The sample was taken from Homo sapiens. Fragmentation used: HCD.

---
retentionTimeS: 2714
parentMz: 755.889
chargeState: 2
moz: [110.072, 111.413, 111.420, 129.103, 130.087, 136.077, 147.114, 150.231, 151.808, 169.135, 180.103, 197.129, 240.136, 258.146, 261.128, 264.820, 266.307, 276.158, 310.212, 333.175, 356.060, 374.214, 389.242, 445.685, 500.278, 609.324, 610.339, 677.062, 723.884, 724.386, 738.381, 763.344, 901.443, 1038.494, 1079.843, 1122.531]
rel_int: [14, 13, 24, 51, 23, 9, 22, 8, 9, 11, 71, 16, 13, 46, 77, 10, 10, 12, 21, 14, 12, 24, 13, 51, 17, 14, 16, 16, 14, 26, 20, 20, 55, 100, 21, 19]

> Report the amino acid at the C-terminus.
That is lysine (K).

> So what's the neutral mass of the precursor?
Computed: 1509.763 Da. Method: (m/z − 1.00728) × 2.

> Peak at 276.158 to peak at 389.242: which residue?
Spacing 113.084 -> leucine or isoleucine (L/I), residue mass 113.084.

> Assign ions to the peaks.
y1 = 147.11 | y2 = 276.16 | y3 = 389.24 | y5 = 609.32 | y6 = 738.38 | y7 = 901.44 | y8 = 1038.49 | b2 = 261.13 | b3 = 374.21 | b5 = 610.34 | b9 = 1122.53 | y1-H2O = 129.10 | y1-NH3 = 130.09 | y2-H2O = 258.15 | b2-CH4SO = 197.13 | b3-CH4SO = 310.21 | precursor-CH4SO²⁺ = 723.88 | imm. H = 110.07 | imm. Y = 136.08

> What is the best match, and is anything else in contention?
LM[Oxidation]LVHYEGYLEK (99%)

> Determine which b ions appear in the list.
b2, b3, b5 and b9.